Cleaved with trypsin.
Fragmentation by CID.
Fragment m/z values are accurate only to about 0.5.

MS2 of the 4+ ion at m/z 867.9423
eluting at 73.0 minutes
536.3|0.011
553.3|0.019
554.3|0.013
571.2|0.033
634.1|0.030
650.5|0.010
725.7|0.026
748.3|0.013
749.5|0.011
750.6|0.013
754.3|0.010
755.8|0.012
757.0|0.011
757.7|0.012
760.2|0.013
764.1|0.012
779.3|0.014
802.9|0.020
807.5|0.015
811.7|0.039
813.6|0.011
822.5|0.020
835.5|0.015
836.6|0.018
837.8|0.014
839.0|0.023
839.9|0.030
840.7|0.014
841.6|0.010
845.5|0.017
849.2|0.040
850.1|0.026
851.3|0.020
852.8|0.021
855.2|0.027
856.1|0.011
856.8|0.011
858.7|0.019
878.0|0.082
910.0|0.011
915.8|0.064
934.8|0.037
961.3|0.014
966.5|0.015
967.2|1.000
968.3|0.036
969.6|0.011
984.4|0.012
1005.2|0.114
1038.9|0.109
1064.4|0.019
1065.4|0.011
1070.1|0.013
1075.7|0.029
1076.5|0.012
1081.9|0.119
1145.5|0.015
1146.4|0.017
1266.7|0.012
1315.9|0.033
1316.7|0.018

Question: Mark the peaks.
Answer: y11²⁺ = 634.1 | y15-H2O²⁺ = 839.9 | y15²⁺ = 849.2 | b16-H2O²⁺ = 878.0 | y26³⁺ or b26³⁺ = 967.2 | y27³⁺ = 1005.2 | y28³⁺ = 1038.9 | y29³⁺ = 1081.9 | y23²⁺ = 1315.9

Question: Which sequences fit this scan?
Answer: IIETNPGNPQDYGLFLADEDPKKGVWLEPGR [0.99]